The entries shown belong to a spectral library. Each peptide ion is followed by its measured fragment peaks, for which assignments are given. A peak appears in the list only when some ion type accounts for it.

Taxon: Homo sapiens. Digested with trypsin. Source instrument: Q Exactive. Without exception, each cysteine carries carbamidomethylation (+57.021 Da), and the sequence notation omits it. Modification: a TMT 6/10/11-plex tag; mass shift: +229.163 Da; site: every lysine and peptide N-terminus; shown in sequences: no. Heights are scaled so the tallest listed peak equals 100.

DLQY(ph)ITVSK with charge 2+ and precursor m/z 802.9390
230.170 100 whole tag
242.150 5 int LQ
345.196 98 b1
372.095 6 int QY(ph)
376.274 35 y1
430.285 21 a2
445.297 4 y2-18
458.280 32 b2
463.306 52 y2
485.178 8 int LQY(ph)
558.344 14 a3
562.375 18 y3
586.338 62 b3
663.422 36 y4
753.949 6 precursor-98^2+
776.505 18 y5
829.367 36 b4
914.456 7 a5
942.449 14 b5
1019.532 5 y6
1025.487 20 b6-18
1043.501 7 b6
1124.557 4 b7-18
P(correct): 99%